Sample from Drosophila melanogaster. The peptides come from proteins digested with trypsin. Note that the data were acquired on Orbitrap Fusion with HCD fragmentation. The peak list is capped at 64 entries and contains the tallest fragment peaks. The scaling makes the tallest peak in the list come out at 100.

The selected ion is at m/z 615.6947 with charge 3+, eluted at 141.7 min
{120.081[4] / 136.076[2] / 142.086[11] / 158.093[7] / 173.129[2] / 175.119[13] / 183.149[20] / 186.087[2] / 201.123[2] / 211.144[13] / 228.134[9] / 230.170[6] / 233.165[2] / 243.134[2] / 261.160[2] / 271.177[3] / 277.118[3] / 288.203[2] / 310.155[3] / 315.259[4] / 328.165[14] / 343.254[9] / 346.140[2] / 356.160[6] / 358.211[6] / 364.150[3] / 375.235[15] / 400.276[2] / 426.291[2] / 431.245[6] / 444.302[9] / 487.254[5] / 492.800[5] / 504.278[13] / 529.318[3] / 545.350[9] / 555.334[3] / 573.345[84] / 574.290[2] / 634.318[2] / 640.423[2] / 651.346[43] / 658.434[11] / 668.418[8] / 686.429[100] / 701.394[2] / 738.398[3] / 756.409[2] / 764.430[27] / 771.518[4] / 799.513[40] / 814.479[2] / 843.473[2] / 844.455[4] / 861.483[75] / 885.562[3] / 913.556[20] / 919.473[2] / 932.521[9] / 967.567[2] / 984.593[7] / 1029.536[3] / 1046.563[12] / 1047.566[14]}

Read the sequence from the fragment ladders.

Precursor neutral mass is 1844.062 Da (m/z 615.6947, charge state 3+).

Stepping through the y ions from the C-terminus, beginning from water plus a proton (19.018):
y1 175.119: +156.101 = R
y2 288.203: +113.084 = L/I
y3 375.235: +87.032 = S
y4 504.278: +129.043 = E
y5 651.346: +147.068 = F
y6 764.430: +113.084 = L/I
y7 861.483: +97.053 = P
y8 932.521: +71.038 = A
y9 1046.563: +114.042 = N
Subtract the last y ion from the whole peptide (MH+): 798.51 = an unread stretch

The b series is read from the N-terminus and starts from a proton (1.007):
b1 343.254: +342.247 = L/I with the terminal +229.16
b2 444.302: +101.048 = T
b3 573.345: +129.043 = E
b4 686.429: +113.084 = L/I
b5 799.513: +113.084 = L/I
b6 913.556: +114.043 = N
b7 984.593: +71.037 = A

Match = [TMT6plex]-LTELLNAPLFESLR, mass (calc.) = 1844.061 Da. The masses do not tell L from I, so that choice is not read from the ladders.

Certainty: very strong
Fragment ions:
Imm-F 120.081
y1-17 158.093
int(SL-28) 173.129
y1 175.119
int(PL-28) 183.149
int(NA) 186.087
int(SL) 201.123
int(PL) 211.144
int(LN) 228.134
cleaved tag 230.170
int(LF-28) 233.165
int(EL) 243.134
int(LF) 261.160
y2-17 271.177
int(FE) 277.118
y2 288.203
a1 315.259
b1 343.254
int(FES-18) 346.140
y3-17 358.211
int(FES) 364.150
y3 375.235
b2-18 426.291
y7^2 431.245
b2 444.302
y4-17 487.254
y4 504.278
a3 545.350
b3-18 555.334
b3 573.345
int(PLFES) 574.290
y5-17 634.318
y5 651.346
a4 658.434
b4-18 668.418
b4 686.429
y12^2 701.394
y6 764.430
a5 771.518
b5 799.513
y7-18 843.473
y7-17 844.455
y7 861.483
a6 885.562
b6 913.556
y8 932.521
b7-17 967.567
b7 984.593
y9-17 1029.536
y9 1046.563
y9 iso1 1047.566